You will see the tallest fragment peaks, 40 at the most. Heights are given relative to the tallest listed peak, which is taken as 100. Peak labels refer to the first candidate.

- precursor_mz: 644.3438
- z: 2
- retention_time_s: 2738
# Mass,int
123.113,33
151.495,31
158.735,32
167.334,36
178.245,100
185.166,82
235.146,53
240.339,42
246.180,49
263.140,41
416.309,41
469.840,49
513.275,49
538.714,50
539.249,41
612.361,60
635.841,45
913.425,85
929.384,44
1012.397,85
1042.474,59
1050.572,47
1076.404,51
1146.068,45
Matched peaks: 612.361: y5, 513.275: y9²⁺, 263.140: b2 +VY, 235.146: a2, 635.841: precursor-NH3²⁺
Best hit: VYAEVNPSRPR
Match confidence: low, 60%
Neutral mass: 1286.673 Da

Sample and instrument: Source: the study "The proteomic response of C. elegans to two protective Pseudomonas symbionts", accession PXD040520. Source organism: Caenorhabditis elegans. Conditions of this sample: material: whole body; genotype: wild type; treatment: Pseudomonas lurida MYb11; time: 12 h post L4 (young adult); medium: peptone-free medium plates. Digestion of the proteins employed trypsin. These are HCD spectra acquired on Orbitrap Fusion Lumos.